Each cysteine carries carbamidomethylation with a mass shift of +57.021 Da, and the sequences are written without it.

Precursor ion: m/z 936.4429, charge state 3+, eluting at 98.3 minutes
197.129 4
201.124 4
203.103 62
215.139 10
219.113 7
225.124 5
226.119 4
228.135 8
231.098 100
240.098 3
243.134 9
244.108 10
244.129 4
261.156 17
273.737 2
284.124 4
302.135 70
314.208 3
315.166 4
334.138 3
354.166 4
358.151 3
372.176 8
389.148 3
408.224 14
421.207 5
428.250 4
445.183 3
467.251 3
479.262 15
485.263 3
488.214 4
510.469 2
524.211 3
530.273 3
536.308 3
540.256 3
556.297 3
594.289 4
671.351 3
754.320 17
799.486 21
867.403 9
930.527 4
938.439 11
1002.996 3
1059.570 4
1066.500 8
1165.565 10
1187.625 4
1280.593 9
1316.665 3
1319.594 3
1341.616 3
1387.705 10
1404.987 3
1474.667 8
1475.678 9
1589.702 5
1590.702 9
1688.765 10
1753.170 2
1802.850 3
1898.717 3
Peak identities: b2 = 231.10 | b3 = 302.14 | a2 = 203.10 | y2 = 261.16 | y6 = 754.32 | y4 = 479.26 | y3 = 408.22 | y8 = 938.44 | int(GW) = 244.11 | y10 = 1165.57 | y15 = 1688.77 | y7 = 867.40 | y11 = 1280.59 | y13 isotope = 1475.68 | y9 = 1066.50 | int(VQ) = 228.14 | y13 = 1474.67 | int(AF) = 219.11 | y14 = 1589.70 | int(NSI) = 315.17 | b5-H2O = 488.21 | int(SI) = 201.12 | y5 = 594.29 | int(NSII) = 428.25 | b3-H2O = 284.12 | y2-NH3 = 244.13 | int(LCD) = 389.15 | int(GWNS) = 445.18 | int(DAF) = 334.14 | int(SII) = 314.21 | int(GWN) = 358.15
Proposed sequence: TEAFGWNSIIVDGHDVQALCDAFNK (almost certain)
Elemental formula: C124H183N33O40S
Neutral mass: 2806.307 Da
Stretches of unproven order: T1-E2, F4-I10, G13-H14, N24-K25

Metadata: Protease used: trypsin. The mass spectrometer was Q Exactive.